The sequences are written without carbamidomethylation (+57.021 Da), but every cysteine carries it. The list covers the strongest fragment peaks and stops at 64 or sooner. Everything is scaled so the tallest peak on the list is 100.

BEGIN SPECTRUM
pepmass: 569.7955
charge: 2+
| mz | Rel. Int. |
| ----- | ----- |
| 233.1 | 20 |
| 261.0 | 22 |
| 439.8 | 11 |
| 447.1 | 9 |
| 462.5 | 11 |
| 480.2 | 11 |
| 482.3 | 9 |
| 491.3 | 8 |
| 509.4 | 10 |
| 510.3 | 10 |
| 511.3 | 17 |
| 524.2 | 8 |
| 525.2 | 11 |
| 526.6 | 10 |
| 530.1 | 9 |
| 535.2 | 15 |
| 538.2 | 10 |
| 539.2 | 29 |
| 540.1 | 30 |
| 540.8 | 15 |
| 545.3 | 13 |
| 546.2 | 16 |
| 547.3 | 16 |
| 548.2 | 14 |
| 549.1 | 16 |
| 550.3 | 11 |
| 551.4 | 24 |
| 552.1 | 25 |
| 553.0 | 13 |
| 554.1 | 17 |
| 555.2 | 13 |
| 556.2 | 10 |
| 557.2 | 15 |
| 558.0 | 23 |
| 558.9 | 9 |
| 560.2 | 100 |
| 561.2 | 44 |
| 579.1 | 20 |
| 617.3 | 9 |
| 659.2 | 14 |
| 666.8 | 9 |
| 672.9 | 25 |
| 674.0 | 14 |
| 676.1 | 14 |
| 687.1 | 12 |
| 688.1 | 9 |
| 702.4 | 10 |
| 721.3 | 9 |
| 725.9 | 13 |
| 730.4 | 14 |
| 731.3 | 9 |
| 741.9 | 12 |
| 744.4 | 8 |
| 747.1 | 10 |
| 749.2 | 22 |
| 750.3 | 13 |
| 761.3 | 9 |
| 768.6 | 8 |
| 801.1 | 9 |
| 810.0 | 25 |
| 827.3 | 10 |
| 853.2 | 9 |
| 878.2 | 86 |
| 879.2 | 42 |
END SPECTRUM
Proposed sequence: FIEGLVM(ox)DAK (0.98)
Modifications: oxidation on M7 | Error: +2.1 ppm | Explained intensity: 32% | Bonds covered: 5 of 9 | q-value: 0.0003 | Neutral mass: 1137.576 Da | Order not fixed by the main ion series: F1-I2, M7-K10
Ion assignments:
ion	m/z
b2	261.0
y8++	439.8
b4	447.1
y4	480.2
b5	560.2
y5	579.1
b6	659.2
y7	749.2
y7 isotope	750.3
y8	878.2
y8 isotope	879.2

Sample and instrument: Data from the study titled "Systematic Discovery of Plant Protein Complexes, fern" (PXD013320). Sample species: Ceratopteris richardii. Experimental condition: run type: fraction series; material: frond extract; extract: native extract, size exclusion chromatography. The sample was digested using trypsin. The instrument used was Orbitrap Fusion. The fragment scans are low resolution (about ±0.5 m/z).